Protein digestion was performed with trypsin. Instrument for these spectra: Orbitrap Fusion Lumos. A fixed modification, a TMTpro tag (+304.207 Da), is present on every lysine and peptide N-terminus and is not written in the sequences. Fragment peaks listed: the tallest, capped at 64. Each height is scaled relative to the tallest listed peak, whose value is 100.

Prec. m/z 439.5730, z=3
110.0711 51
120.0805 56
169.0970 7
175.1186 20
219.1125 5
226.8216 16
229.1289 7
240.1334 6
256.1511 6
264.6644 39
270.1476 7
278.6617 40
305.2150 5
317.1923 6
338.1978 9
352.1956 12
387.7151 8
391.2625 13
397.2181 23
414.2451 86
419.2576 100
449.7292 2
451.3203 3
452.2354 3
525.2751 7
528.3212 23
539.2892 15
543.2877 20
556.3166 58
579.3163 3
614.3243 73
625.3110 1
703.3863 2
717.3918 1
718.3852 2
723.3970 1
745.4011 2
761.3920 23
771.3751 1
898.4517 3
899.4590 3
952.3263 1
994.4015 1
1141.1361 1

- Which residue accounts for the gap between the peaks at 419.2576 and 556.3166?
  Gap of 137.0590 observed, consistent with residue mass 137.0589 for histidine (H).

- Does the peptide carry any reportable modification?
  No, none to report.

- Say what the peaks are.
  y1 175.12 | y3 317.19 | y4 414.25 | y5 543.29 | y6 614.32 | y7 761.39 | y8 898.45 | y8^2 449.73 | b1 419.26 | b2 556.32 | b2^2 278.66 | b3 703.39 | b3^2 352.20 | b4^2 387.72 | b5^2 452.24 | y2-NH3 229.13 | y4-NH3 397.22 | y5-H2O 525.28 | b2-NH3 539.29 | b2-NH3^2 270.15 | a1 391.26 | a2 528.32 | internal PA 169.10 | internal FA 219.11 | internal PAA 240.13 | imm(H) 110.07 | imm(F) 120.08 | cleaved tag 305.22

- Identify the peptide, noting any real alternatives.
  {"NHFAEPAAR": "99%"}

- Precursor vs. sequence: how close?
  With a calculated m/z of 439.5725, the error comes to +1.1 ppm.

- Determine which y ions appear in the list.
  y1, y3, y4, y5, y6, y7 and y8.

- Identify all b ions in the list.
  b1, b2, b3, b4 and b5.

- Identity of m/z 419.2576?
  Peak at m/z 419.2576, assigned b1: the first residue (N), charge 1+.